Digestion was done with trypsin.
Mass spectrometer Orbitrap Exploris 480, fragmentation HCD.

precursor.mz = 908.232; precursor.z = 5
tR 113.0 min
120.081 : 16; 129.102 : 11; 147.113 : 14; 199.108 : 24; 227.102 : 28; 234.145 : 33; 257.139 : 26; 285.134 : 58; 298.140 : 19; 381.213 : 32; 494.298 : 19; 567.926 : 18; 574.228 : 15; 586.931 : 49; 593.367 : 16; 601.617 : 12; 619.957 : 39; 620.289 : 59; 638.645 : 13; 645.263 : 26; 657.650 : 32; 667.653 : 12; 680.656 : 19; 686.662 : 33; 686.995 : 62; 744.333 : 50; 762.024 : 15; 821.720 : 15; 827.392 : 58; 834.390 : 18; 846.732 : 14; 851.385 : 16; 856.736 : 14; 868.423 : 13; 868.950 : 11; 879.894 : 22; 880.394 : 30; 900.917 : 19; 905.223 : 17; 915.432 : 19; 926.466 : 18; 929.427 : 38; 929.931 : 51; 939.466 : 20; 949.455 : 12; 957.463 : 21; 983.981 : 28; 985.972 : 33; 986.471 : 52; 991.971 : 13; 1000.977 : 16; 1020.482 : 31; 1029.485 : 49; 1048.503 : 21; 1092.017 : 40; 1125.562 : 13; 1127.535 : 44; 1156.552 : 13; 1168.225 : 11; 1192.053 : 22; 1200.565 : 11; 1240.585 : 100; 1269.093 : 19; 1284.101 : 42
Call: HFSSDAVPH[+57.0215]PRFYC[+57.0215]VLSPEASEDDLNRLDSVAC[+57.0215]DVLFSK
Confidence: 65%
Precursor neutral mass: 4536.124 Da
Fragment ions:
120.081 : 16 [Imm-F]; 129.102 : 11 [y1-H2O]; 147.113 : 14 [y1]; 199.108 : 24 [internal PE-CO]; 227.102 : 28 [internal PE]; 234.145 : 33 [y2]; 257.139 : 26 [a2]; 285.134 : 58 [b2]; 298.140 : 19 [internal PEA]; 381.213 : 32 [y3]; 494.298 : 19 [y4]; 567.926 : 18 [unknown]; 574.228 : 15 [b5]; 586.931 : 49 [b14 3+]; 593.367 : 16 [y5]; 601.617 : 12 [unknown]; 619.957 : 39 [b15 3+]; 620.289 : 59 [b15 3+ M+1]; 638.645 : 13 [unknown]; 645.263 : 26 [b6]; 657.650 : 32 [b16 3+]; 667.653 : 12 [unknown]; 680.656 : 19 [unknown]; 686.662 : 33 [b17 3+]; 686.995 : 62 [b17 3+ M+1]; 744.333 : 50 [b7]; 762.024 : 15 [b19 3+]; 821.720 : 15 [unknown]; 827.392 : 58 [y22 3+]; 834.390 : 18 [unknown]; 846.732 : 14 [unknown]; 851.385 : 16 [unknown]; 856.736 : 14 [unknown]; 868.423 : 13 [y7]; 868.950 : 11 [y15 2+]; 879.894 : 22 [b14 2+]; 880.394 : 30 [b14 2+ M+1]; 900.917 : 19 [unknown]; 905.223 : 17 [unknown]; 915.432 : 19 [unknown]; 926.466 : 18 [y16 2+]; 929.427 : 38 [b15 2+]; 929.931 : 51 [b15 2+ M+1]; 939.466 : 20 [y8]; 949.455 : 12 [unknown]; 957.463 : 21 [unknown]; 983.981 : 28 [y17 2+]; 985.972 : 33 [b16 2+]; 986.471 : 52 [b16 2+ M+1]; 991.971 : 13 [unknown]; 1000.977 : 16 [unknown]; 1020.482 : 31 [b17-H2O 2+]; 1029.485 : 49 [b17 2+]; 1048.503 : 21 [y18 2+]; 1092.017 : 40 [y19 2+]; 1125.562 : 13 [y10]; 1127.535 : 44 [y20 2+]; 1156.552 : 13 [unknown]; 1168.225 : 11 [y30 3+]; 1192.053 : 22 [y21 2+]; 1200.565 : 11 [unknown]; 1240.585 : 100 [y11]; 1269.093 : 19 [unknown]; 1284.101 : 42 [y23 2+]